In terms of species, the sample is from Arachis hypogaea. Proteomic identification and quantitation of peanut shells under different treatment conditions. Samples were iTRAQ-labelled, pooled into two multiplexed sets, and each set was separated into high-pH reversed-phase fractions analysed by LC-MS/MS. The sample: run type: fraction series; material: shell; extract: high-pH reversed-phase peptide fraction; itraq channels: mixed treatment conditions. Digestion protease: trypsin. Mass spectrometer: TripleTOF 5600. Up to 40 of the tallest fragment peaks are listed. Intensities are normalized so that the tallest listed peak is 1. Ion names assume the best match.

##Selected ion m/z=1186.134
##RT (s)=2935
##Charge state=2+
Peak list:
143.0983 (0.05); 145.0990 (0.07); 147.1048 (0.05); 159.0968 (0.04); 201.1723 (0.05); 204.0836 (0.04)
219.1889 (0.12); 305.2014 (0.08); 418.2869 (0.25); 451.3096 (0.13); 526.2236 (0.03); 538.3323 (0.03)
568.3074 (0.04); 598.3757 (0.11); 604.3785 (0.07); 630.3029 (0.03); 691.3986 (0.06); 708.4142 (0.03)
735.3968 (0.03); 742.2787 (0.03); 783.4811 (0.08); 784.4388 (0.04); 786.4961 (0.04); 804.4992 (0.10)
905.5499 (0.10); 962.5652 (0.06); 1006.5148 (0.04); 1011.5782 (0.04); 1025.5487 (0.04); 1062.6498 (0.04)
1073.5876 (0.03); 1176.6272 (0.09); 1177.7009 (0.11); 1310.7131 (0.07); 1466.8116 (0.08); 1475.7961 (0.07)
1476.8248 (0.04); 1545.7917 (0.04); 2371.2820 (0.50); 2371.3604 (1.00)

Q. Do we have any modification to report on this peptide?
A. Yep: an iTRAQ 8-plex tag on the N-terminus and an iTRAQ 8-plex tag on K16.

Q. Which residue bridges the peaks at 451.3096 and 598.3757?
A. The gap comes to 147.0661. The residue that fits is phenylalanine (F), residue mass 147.0684.

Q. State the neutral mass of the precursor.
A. The value is 2370.253 Da, the product of (m/z − 1.00728) and 2.

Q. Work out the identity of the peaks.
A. 451.3096: y1 +K[iTRAQ8plex]; 598.3757: y2 +F; 783.4811: y4 +GQ; 1310.7131: y9; 1466.8116: y11 +GV; 784.4388: y12^2 +T; 604.3785: b2 +[iTRAQ8plex]-LW; 691.3986: b3 +S; 804.4992: b4 +L; 905.5499: b5 +T; 962.5652: b6 +G; 1475.7961: b11; 786.4961: b4-H2O

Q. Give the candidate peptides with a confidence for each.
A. [iTRAQ8plex]-LWSLTGVDGQNLGQFK[iTRAQ8plex]
Estimated confidence: very high
Not ruled out: -

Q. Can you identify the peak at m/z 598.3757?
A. Peak at m/z 598.3757, assigned y2: the last 2 residues (FK), charge 1+.

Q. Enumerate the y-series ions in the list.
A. y1, y2, y4, y9, y11 and y12.